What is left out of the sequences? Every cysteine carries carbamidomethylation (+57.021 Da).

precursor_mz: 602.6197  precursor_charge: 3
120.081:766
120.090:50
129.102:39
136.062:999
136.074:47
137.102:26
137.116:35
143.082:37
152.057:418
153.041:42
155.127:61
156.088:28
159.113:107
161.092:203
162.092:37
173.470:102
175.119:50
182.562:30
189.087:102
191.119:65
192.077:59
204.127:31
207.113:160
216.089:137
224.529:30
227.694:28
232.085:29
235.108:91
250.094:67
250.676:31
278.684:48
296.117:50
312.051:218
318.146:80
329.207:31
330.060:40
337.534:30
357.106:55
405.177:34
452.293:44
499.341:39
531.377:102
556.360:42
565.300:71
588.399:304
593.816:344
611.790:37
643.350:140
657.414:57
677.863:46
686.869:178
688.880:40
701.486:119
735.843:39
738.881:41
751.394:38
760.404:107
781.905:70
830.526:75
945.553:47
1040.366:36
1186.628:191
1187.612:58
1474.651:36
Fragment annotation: [(155.127, "y_1"), (531.377, "y_4"), (588.399, "y_5"), (701.486, "y_6"), (830.526, "y_7"), (945.553, "y_8"), (735.843, "y_13(2+)"), (189.087, "b_2"), (137.116, "y_1-18"), (565.300, "y_10-98(2+)"), (1186.628, "y_11-98"), (593.816, "y_11-98(2+)"), (643.350, "y_12-98(2+)"), (686.869, "y_13-98(2+)"), (760.404, "y_14-98(2+)"), (318.146, "b_3-18"), (405.177, "b_4-18"), (161.092, "a_2"), (207.113, "internal SF-28"), (235.108, "internal SF"), (120.081, "Imm-F"), (162.092, "a_2 M+1"), (1187.612, "y_11-98 M+1")]
Rank 1: TSFSVGS(ph)DDELGPIR(+10)K(+8) [0.99]
Chemical formula: C61[13C]12H119N14[15N]6O30P
Monoisotopic mass: 1804.8363 Da
Share of listed intensity explained: 49%
Bonds covered: 8 of 15
Stretches of unproven order: T1-S2, S4-D8, P13-R15

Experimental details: The sample was prepared from Homo sapiens. Spectrometer: Orbitrap Fusion.